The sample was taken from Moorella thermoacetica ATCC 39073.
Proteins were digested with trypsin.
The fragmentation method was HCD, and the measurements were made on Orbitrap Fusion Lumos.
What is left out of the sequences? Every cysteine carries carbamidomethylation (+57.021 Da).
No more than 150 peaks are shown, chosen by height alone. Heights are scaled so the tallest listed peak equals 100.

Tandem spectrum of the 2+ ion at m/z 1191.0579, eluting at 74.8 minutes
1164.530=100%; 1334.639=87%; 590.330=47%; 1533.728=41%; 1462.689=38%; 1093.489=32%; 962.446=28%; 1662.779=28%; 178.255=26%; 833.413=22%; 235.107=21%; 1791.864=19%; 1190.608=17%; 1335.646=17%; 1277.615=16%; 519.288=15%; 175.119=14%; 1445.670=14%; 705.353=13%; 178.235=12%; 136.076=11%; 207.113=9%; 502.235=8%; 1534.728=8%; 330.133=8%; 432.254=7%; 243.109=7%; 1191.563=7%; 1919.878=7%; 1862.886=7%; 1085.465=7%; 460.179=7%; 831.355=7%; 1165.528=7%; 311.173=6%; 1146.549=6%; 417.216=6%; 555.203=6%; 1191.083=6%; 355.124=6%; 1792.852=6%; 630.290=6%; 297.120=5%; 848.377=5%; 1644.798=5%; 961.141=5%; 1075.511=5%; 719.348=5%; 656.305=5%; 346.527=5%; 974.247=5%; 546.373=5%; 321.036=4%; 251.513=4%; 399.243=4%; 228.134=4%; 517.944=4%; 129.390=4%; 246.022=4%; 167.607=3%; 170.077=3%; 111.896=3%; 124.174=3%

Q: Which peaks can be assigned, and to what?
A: y1 175.119; y4 432.254; y5 519.288; y6 590.330; y7 705.353; y8 833.413; y9 962.446; y10 1093.489; y11 1164.530; y12 1277.615; y13 1334.639; y14 1462.689; y15 1533.728; y16 1662.779; y18 1862.886; y19 1919.878; b2 235.107; b7 719.348; b8 848.377; y14-NH3 1445.670; b5-NH3 502.235; b8-NH3 831.355; a2 207.113; internal-LN 228.134; internal-NGA 243.109; Y immonium 136.076; y11 iso1 1165.528; y13 iso1 1335.646; y15 iso1 1534.728

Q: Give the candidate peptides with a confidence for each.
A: YALNGAEEAQGIAMEQDASGTVR
Est. probability: 99%
Not ruled out: -

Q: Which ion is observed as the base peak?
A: m/z 1164.530 is y11: the last 11 residues (AMEQDASGTVR), charge 1+.

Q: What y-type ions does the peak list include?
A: y1, y4, y5, y6, y7, y8, y9, y10, y11, y12, y13, y14, y15, y16, y18 and y19.

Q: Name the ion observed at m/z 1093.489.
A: You are looking at y10 at m/z 1093.489, which corresponds to the last 10 residues (MEQDASGTVR), charge 1+.